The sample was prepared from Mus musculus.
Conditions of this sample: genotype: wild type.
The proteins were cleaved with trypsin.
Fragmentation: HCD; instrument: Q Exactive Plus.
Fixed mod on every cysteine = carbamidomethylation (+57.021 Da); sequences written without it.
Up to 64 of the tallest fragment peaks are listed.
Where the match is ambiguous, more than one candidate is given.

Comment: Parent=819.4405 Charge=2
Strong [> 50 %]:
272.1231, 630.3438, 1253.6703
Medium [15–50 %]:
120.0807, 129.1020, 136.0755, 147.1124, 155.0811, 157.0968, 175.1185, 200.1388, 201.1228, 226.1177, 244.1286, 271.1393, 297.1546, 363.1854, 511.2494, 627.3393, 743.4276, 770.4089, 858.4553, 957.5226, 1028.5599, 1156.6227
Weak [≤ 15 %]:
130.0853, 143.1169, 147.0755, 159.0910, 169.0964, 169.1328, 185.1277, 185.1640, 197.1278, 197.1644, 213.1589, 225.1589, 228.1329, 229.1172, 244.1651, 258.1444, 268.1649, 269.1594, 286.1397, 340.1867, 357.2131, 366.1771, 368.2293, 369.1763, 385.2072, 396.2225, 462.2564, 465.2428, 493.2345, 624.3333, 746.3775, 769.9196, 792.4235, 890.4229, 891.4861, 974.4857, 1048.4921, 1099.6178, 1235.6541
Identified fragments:
147.1124  y1 +K
363.1854  y3 +SE
462.2564  y4 +V
630.3438  y6 +PA
743.4276  y7 +L
858.4553  y8 +D
957.5226  y9 +V
1028.5599  y10 +A
1156.6227  y12 +GA
1253.6703  y13 +P
627.3393  y13++
157.0968  b2 +GV
272.1231  b3 +N[+0.9840]
385.2072  b4 +L
130.0853  y1-NH3
258.1444  y2-H2O
1235.6541  y13-H2O
129.1020  a2
244.1286  a3
357.2131  a4
155.0811  int. PG
169.0964  int. PA
201.1228  int. N[+0.9840]L-CO
226.1177  int. PGA
229.1172  int. N[+0.9840]L
268.1649  int. LPG
286.1397  int. AVD
297.1546  int. PGAA
396.2225  int. PGAAV
511.2494  int. PGAAVD
Top hit: GVN[+0.9840]LPGAAVDLPAVSEK (0.98)
Mods: deamidation on N3
Precursor mass error: -0.5 ppm
Share of listed intensity explained: 71%
Bond coverage: 12 of 16
Protein: Pyruvate kinase PKM (Pkm, P52480)
Species: Mus musculus
Neutral mass: 1636.866 Da
Order taken from the database: G1-V2, G6-A7, P12-A13, S15-E16